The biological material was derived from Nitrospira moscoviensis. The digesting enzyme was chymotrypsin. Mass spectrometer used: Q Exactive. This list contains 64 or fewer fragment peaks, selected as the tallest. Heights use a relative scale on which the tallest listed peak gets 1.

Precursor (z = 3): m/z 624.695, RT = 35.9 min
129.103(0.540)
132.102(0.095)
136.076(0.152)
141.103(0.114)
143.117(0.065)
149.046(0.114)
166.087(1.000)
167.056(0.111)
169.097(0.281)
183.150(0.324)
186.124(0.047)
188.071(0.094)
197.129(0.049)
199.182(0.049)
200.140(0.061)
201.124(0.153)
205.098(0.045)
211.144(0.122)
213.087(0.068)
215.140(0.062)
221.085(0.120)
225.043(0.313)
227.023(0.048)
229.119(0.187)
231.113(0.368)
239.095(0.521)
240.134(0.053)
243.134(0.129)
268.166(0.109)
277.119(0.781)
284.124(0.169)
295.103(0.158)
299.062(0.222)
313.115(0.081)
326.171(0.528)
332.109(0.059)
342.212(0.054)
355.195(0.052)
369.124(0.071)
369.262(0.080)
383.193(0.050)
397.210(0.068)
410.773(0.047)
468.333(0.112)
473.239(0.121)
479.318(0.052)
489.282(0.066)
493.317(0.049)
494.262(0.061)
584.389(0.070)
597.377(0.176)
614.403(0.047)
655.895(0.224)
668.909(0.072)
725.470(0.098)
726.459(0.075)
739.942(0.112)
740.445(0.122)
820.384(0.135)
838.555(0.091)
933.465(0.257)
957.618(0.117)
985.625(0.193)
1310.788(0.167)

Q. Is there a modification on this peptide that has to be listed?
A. No, none to report.

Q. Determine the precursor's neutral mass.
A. 1871.063 Da [(m/z − 1.00728) × 3].

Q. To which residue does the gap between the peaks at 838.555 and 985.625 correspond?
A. Spacing 147.070 -> phenylalanine (F), residue mass 147.068.

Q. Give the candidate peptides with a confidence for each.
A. RVIVEKLFPIDPAVEF
Confidence: almost certain, 99%

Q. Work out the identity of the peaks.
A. 166.087 = y1, 268.166 = int PAV, 277.119 = y2-18, 284.124 = int DPA, 326.171 = int PID, 369.262 = b3, 383.193 = int DPAV, 397.210 = int IDPA, 410.773 = b7-18^2, 468.333 = b4, 473.239 = int FPID, 493.317 = b8^2, 494.262 = int PIDPA, 597.377 = b5, 655.895 = b11^2, 725.470 = b6, 739.942 = b13^2, 740.445 = b13^2 isotope, 838.555 = b7, 985.625 = b8, 1310.788 = b11

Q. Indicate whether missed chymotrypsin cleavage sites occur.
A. n = 1; after L7.

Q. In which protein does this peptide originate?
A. ATP synthase gamma chain (atpG, A0A0K2G6Y5), residues 182 to 197.